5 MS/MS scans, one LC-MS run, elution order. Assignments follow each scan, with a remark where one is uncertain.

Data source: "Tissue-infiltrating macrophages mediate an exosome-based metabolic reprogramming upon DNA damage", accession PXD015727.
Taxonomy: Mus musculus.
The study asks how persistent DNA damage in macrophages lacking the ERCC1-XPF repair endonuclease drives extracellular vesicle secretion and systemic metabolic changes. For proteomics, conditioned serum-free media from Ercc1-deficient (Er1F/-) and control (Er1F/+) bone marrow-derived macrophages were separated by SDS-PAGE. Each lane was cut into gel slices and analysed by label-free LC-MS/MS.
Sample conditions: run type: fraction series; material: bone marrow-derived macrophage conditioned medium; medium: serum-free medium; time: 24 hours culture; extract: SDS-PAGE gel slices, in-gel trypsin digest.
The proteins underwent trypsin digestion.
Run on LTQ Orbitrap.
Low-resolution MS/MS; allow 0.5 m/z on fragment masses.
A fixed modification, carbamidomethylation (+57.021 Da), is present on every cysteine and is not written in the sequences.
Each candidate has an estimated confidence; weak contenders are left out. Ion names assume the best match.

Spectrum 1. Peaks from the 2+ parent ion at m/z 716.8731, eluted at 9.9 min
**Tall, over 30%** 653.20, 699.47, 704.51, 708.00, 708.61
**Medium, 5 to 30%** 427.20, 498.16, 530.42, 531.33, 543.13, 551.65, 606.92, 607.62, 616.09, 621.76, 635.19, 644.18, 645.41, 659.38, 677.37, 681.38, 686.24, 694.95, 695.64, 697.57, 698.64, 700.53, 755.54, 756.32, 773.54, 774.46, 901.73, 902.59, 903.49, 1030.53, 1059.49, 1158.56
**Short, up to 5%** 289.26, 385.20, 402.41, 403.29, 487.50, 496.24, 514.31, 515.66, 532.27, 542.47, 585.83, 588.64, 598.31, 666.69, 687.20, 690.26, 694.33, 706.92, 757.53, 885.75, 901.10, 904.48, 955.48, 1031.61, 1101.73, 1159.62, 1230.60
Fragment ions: 708.00 parent-H2O++, 644.18 b11++, 773.54 y6, 551.65 y9++, 901.73 y7, 530.42 y4, 616.09 y10++, 1158.56 b10, 902.59 y7 isotope, 774.46 b7, 903.49 b8, 659.38 y5, 1059.49 b9, 755.54 y6-H2O, 1159.62 b10 isotope, 514.31 b5-H2O, 532.27 b5, 1101.73 y9, 385.20 b4-H2O, 403.29 b4, 904.48 b8 isotope
Peptide call: TTEAEKNERVQK
Conf.: high, 99%
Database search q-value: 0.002
Taxon: Mus musculus
Neutral mass: 1431.732 Da

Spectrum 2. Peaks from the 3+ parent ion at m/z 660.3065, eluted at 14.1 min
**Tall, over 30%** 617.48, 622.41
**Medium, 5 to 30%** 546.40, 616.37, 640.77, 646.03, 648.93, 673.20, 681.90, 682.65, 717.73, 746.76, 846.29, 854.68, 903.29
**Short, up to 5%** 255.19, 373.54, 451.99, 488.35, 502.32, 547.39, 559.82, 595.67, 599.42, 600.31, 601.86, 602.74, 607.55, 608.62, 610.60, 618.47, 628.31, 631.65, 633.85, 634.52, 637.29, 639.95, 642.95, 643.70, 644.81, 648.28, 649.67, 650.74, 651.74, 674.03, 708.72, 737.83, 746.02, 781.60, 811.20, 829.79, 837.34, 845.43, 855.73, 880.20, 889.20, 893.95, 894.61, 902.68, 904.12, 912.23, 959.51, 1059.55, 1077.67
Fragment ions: 846.29 y15++, 746.02 b13++
Peptide call: RMNM(+15.99)ELQLQGDSAQGER
Conf.: very low, 30%
Could also be: RM(+15.99)NMELQLQGDSAQGER, very low, 15%; none of these, low, 55%
Neutral mass: 1977.898 Da

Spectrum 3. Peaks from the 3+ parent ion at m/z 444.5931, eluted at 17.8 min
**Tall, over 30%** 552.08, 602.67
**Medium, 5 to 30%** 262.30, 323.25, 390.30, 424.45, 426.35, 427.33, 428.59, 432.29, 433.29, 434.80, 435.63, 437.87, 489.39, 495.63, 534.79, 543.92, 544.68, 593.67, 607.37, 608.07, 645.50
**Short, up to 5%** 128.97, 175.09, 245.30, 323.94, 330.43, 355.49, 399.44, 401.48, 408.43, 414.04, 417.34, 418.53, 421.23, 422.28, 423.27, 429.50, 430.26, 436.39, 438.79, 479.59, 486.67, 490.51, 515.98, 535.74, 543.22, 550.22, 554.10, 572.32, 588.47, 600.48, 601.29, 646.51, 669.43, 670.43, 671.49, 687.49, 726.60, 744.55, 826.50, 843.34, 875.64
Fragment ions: 602.67 y11++, 552.08 y10++, 593.67 y11-H2O++, 323.25 y6++, 489.39 y4, 495.63 y9++, 390.30 y3, 645.50 y6, 262.30 y2, 744.55 b7, 490.51 y4 isotope, 687.49 b6, 646.51 y6 isotope, 875.64 y8, 175.09 y1, 588.47 y5
Peptide call: KTLNTEGVVKSR
Conf.: high, 99%
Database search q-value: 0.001
Taxon: Mus musculus
Neutral mass: 1330.757 Da

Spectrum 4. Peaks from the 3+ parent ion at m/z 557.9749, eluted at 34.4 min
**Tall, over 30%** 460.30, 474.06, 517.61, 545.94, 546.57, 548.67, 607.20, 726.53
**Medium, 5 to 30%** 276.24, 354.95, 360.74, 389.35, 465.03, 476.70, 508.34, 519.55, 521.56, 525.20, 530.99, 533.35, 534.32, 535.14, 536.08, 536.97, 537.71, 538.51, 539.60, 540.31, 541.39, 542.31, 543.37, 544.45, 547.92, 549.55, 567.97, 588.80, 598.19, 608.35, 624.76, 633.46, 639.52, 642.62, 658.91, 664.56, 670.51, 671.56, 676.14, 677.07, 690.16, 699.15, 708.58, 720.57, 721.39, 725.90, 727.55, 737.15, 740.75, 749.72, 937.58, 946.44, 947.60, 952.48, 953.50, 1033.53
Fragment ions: 607.20 b6, 726.53 y14++, 676.14 y13++, 389.35 b8++, 952.48 y9, 749.72 b15++, 533.35 y10++, 608.35 b6 isotope, 536.08 b5, 476.70 y9++, 953.50 y9 isotope, 664.56 b13++, 508.34 a5
Peptide call: GYTLTALGHLAQTLGR
Conf.: medium, 75%
Could also be: none of these, very low, 25%
Neutral mass: 1670.903 Da

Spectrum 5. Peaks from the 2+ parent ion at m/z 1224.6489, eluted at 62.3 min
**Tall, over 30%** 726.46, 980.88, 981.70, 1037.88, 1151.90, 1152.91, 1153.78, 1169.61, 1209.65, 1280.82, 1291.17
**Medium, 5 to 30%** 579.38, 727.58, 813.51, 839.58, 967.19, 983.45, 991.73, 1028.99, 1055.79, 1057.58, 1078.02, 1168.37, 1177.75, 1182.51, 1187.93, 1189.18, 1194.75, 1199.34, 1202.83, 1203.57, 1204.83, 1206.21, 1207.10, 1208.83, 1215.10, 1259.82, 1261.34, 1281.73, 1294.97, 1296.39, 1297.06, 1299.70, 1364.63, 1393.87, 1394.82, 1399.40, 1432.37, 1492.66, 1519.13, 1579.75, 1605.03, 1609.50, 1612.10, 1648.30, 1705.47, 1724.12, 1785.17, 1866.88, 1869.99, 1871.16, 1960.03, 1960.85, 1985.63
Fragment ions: 980.88 y18++, 1280.82 y12, 726.46 y6, 1960.03 y18, 1393.87 y13, 1960.85 y18 isotope, 1394.82 y13 isotope, 1055.79 b9, 727.58 y6 isotope, 1281.73 y12 isotope, 579.38 y5, 839.58 y7, 1869.99 b17, 1208.83 b11-NH3
Peptide call: EFVIPQEVILGAGQQLFDFAAR
Conf.: fairly high, 90%
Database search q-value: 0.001
Taxon: Mus musculus
Neutral mass: 2447.283 Da